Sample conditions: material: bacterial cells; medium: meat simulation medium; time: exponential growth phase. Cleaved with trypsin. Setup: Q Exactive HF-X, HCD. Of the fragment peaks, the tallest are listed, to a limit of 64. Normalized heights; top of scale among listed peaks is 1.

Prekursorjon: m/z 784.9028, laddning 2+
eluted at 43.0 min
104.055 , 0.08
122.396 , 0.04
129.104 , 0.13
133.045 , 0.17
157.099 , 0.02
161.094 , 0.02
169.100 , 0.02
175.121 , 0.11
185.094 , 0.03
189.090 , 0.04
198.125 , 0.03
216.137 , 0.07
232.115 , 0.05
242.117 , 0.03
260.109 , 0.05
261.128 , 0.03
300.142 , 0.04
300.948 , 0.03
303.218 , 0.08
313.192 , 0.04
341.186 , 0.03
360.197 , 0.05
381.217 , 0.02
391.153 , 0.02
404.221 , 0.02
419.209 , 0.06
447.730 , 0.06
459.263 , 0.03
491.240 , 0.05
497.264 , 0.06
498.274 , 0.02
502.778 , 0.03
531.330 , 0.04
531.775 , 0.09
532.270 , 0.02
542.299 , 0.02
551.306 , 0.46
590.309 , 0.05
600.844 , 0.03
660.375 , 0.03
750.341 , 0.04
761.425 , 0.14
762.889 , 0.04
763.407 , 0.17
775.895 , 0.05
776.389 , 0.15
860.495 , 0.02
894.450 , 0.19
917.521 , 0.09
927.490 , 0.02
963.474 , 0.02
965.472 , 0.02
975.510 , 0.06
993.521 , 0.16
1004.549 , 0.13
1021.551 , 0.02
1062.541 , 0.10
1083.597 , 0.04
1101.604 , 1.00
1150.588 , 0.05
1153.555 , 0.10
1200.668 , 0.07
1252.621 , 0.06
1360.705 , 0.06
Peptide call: RFDETTGETILMR
Conf.: good
Other candidates: none found
Modifications: none | Chemical formula: C66H109N19O23S | Precursor mass error: +15.7 ppm | Backbone bonds with an ion: 4 of 12 | Neutral mass: 1567.791 Da | Stretches of unproven order: R1-D3, G7-M12
Fragment ions:
y1 175.121
y9 1021.551
y10 1150.588
b3 419.209
b6 750.341
precursor-H2O 2+ 775.895
precursor-NH3 2+ 776.389
imm(M) 104.055
Probable co-eluting peptide: TSSKPYVMVC(+57.02)VPSGVTEVEKR (3+, m/z 785.08): b2 189.090, y2 303.218, b4 404.221, y4 531.330, y5 660.375, y6 761.425, b7 763.407, y7 860.495, b8 894.450, y8 917.521, b9 993.521, y9 1004.549, y10 1101.604, b10 1153.555, y11 1200.668, b11 1252.621, y12 1360.705